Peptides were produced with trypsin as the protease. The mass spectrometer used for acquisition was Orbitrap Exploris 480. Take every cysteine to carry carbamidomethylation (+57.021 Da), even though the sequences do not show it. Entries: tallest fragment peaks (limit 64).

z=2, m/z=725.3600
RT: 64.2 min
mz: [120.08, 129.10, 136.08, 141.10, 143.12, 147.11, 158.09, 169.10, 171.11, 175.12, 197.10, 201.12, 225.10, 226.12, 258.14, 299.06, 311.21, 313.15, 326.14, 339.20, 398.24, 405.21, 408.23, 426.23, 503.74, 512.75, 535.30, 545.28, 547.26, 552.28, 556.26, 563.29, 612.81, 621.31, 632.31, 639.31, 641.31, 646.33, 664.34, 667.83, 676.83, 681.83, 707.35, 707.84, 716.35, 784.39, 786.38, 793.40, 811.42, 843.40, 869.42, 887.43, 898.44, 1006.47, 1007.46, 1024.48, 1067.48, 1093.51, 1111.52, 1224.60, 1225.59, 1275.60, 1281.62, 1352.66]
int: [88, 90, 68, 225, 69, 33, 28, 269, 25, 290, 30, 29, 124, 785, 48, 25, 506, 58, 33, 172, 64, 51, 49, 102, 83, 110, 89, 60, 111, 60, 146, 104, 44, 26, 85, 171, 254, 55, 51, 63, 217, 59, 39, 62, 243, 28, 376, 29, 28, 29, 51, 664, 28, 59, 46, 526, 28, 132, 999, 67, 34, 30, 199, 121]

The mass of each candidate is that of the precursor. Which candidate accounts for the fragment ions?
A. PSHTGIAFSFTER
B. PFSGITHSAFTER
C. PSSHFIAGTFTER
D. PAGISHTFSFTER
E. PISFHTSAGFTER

Answer: D
Matched fragment ions of the b and y series: 11 for A, 7 for B, 8 for C, 25 for D and 7 for E.

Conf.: 0.99
Ion assignments:
120.08: F immonium
141.10: a2
143.12: int(GI-CO)
158.09: y1-NH3
169.10: b2
171.11: int(GI)
175.12: y1
197.10: int(SH-CO)
201.12: int(IS)
225.10: int(SH)
226.12: b3
258.14: int(GIS)
311.21: a4
326.14: int(SHT)
339.20: b4
398.24: a5
405.21: y3
408.23: b5-H2O
426.23: b5
503.74: y8-H2O^2+
512.75: y8^2+
535.30: a6
545.28: b6-H2O
547.26: y9-H2O^2+
552.28: y4
556.26: y9^2+
563.29: b6
612.81: y10^2+
632.31: y11-H2O^2+
639.31: y5
641.31: y11^2+
646.33: b7-H2O
664.34: b7
667.83: y12-H2O^2+
676.83: y12^2+
716.35: prec-H2O^2+
786.38: y6
793.40: b8-H2O
811.42: b8
869.42: y7-H2O
887.43: y7
898.44: b9
1006.47: y8-H2O
1007.46: y8-NH3
1024.48: y8
1093.51: y9-H2O
1111.52: y9
1224.60: y10
1275.60: b12
1281.62: y11
1352.66: y12